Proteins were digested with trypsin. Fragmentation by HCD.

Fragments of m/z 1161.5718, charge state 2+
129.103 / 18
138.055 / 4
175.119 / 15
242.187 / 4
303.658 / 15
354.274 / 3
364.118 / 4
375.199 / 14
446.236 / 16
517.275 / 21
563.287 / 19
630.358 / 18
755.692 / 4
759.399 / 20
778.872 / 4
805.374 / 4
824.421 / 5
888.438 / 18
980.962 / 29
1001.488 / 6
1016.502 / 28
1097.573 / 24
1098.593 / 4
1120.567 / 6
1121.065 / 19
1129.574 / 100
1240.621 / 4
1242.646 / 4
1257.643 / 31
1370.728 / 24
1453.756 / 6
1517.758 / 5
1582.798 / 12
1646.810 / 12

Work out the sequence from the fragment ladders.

With a charge of 2+, the precursor at m/z 1161.5718 amounts to 2321.129 Da as a neutral molecule.

y series, read from the C-terminus, starting from water plus a proton (19.018):
y1 175.119: +156.101 = R
y3 375.199: +200.080 = possibly A + E
y4 446.236: +71.037 = A
y5 517.275: +71.039 = A
y6 630.358: +113.083 = L/I
y7 759.399: +129.041 = E
y8 888.438: +129.039 = E
y9 1016.502: +128.064 = Q
y10 1129.574: +113.072 = L/I
y11 1257.643: +128.069 = Q
y12 1370.728: +113.085 = L/I
y13 1517.758: +147.030 = M(+15.99)
y14 1646.810: +129.052 = E
Intact peptide (MH+) less the final y ion: 675.33 = a gap, left open

The b-ion series, read from the N-terminus, with a start of 1.007 (one proton):
b2 242.187: +241.180 = possibly K + L/I
b? 805.374: +563.187 = a gap, left open

The complement of y 1646.810 lies 434.15 from b 242.187: a gap, left open

Sequence with mass gaps: [241.180 Da][434.15 Da]EM[Oxidation]LQLQEELAA[200.080 Da]R. L = Leu or Ile.

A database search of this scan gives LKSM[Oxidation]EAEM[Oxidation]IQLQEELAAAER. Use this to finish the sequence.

- LK: calculated 241.179, observed 241.180
- SM[Oxidation]EA: calculated 434.147, observed 434.15
- AE: calculated 200.080, observed 200.080
Calculated mass 2321.124 Da; observed 2321.129 Da.

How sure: 0.99
Peaks accounted for:
| m/z | ion |
|---|---|
| 175.12 | y1 |
| 242.19 | b2 |
| 364.12 | internal SM[Oxidation]E |
| 375.20 | y3 |
| 446.24 | y4 |
| 517.28 | y5 |
| 630.36 | y6 |
| 759.40 | y7 |
| 805.37 | b7 |
| 888.44 | y8 |
| 1001.49 | b18-NH3²⁺ |
| 1016.50 | y9 |
| 1129.57 | y10 |
| 1240.62 | y11-NH3 |
| 1242.65 | b11-CH4SO |
| 1257.64 | y11 |
| 1370.73 | y12 |
| 1453.76 | y13-CH4SO |
| 1517.76 | y13 |
| 1582.80 | y14-CH4SO |
| 1646.81 | y14 |